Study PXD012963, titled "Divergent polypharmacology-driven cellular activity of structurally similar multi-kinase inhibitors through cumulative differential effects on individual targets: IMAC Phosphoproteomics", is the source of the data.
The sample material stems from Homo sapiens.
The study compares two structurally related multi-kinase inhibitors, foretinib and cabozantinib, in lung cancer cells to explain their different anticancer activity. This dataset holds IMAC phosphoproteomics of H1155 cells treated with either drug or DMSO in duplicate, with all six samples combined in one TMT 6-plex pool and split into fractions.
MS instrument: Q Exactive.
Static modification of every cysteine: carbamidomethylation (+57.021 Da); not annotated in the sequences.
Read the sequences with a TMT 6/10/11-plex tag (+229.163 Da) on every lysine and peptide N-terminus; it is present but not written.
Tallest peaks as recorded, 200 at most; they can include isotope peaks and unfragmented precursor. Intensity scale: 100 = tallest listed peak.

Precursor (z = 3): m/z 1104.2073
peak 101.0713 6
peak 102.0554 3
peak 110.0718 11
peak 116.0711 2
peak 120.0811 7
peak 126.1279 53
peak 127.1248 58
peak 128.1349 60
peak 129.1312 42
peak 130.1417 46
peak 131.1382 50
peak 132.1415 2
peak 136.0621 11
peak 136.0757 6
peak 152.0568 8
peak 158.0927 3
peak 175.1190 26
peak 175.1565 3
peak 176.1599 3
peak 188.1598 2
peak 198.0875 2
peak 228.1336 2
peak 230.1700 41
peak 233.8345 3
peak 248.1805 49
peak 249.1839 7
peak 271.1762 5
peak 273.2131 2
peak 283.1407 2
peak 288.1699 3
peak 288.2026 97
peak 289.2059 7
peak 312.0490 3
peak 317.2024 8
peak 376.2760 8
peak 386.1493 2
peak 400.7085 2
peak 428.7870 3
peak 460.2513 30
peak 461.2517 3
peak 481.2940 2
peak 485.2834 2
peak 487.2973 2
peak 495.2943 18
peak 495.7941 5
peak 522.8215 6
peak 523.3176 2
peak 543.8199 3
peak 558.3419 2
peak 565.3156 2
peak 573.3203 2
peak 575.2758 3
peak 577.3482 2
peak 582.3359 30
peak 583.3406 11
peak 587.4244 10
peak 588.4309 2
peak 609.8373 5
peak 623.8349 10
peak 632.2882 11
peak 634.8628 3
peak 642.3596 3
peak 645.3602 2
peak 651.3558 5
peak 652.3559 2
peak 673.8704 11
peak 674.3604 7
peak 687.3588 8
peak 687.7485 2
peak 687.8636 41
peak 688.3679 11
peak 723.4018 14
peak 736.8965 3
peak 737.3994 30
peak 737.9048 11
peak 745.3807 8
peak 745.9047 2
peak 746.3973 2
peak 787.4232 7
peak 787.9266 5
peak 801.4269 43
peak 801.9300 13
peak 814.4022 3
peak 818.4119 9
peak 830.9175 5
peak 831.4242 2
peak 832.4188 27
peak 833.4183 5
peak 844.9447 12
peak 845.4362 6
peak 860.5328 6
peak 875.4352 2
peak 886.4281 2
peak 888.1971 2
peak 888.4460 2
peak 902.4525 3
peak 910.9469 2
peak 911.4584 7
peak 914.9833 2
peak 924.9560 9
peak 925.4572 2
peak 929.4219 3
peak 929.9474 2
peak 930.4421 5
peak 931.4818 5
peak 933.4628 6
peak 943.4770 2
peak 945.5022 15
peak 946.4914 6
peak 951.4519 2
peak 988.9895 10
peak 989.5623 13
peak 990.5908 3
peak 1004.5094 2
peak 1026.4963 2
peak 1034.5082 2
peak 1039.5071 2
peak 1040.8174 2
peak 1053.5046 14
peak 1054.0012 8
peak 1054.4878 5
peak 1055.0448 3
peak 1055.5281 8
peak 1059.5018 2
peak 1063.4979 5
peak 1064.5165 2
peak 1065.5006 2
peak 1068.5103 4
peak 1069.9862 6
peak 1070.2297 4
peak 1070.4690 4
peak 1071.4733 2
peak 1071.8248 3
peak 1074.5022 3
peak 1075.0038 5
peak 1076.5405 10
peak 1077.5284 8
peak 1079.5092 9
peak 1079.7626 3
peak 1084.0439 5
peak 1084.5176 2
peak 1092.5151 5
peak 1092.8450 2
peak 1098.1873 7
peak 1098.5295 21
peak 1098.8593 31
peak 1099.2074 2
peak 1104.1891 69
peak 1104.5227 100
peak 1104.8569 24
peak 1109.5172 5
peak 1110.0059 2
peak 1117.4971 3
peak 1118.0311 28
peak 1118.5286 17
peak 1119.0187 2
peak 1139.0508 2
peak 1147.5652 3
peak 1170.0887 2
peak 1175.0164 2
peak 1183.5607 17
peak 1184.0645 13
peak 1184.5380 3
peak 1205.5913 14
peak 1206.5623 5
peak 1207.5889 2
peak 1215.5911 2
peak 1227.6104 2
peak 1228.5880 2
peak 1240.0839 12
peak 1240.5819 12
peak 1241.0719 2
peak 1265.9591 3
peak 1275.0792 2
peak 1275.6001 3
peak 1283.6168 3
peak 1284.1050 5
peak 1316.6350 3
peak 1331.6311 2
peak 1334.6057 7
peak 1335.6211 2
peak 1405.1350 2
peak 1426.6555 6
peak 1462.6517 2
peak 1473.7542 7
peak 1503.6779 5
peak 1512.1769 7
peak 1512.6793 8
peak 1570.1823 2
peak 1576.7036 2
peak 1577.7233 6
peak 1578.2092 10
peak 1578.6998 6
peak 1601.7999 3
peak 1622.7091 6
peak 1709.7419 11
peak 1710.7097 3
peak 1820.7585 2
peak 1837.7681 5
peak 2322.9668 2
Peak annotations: 175.1190: y1+ +R, 288.2026: y2+ +I, 460.2513: y4+ +GD, 575.2758: y5+ +D, 632.2882: y6+ +G, 745.3807: y7+ +L, 832.4188: y8+ +S, 945.5022: y9+ +I, 1076.5405: y10+ +M, 1205.5913: y11+ +E, 1334.6057: y12+ +E, 1622.7091: y14+ +CQ, 1709.7419: y15+ +S, 317.2024: b1+ +S, 860.5328: b3+ +WK, 989.5623: b4+ +E, 495.2943: b4++, 543.8199: b5++ +P, 623.8349: b6++ +C, 687.8636: b7++ +Q, 737.3994: b8++ +V, 801.4269: b9++ +Q, 844.9447: b10++ +S, 924.9560: b11++ +C, 988.9895: b12++ +Q, 1053.5046: b13++ +E, 1118.0311: b14++ +E, 1183.5607: b15++ +M, 1240.0839: b16++ +I, 1283.6168: b17++ +S, 1512.1769: b22++, 158.0927: y1-NH3+, 271.1762: y2-NH3+, 814.4022: y8-H2O+, 1059.5018: y10-NH3+, 1820.7585: y16-NH3+, 1109.5172: b14-NH3++, 1175.0164: b15-NH3++, 1275.0792: b17-NH3++, 1331.6311: b18-NH3++, 1503.6779: b22-NH3++, 1098.1873: precursor-H2O+++, 1098.5295: precursor-NH3+++, 1104.1891: precursor+++, 228.1336: internal-QV, 386.1493: internal-PCQ, 101.0713: Q immonium, 102.0554: E immonium, 230.1700: whole tag, 126.1279: tag reporter, 127.1248: tag reporter, 128.1349: tag reporter, 129.1312: tag reporter, 130.1417: tag reporter, 131.1382: tag reporter, 132.1415: tag reporter M+1, 289.2059: y2+ M+1, 461.2517: y4+ M+1, 495.7941: b4++ M+1, 688.3679: b7++ M+1, 737.9048: b8++ M+1, 801.9300: b9++ M+1, 833.4183: y8+ M+1, 845.4362: b10++ M+1, 925.4572: b11++ M+1, 946.4914: y9+ M+1, 1054.0012: b13++ M+1, 1054.4878: b13++ M+2, 1077.5284: y10+ M+1, 1098.8593: precursor-NH3+++ M+1, 1099.2074: precursor-NH3+++ M+2, 1104.5227: precursor+++ M+1, 1104.8569: precursor+++ M+2, 1110.0059: b14-NH3++ M+1, 1118.5286: b14++ M+1, 1119.0187: b14++ M+2, 1184.0645: b15++ M+1, 1240.5819: b16++ M+1, 1241.0719: b16++ M+2, 1275.6001: b17-NH3++ M+1, 1284.1050: b17++ M+1, 1335.6211: y12+ M+1, 1512.6793: b22++ M+1
Peptide: SWKEPCQVQSCQEEMISLGDGDIR
Conf.: 99%
Mods: only the fixed ones
Precursor error: +5.0 ppm
Species: Homo sapiens
Observed mass: 3309.600 Da
Order not fixed by the main ion series: W2-K3, G21-D22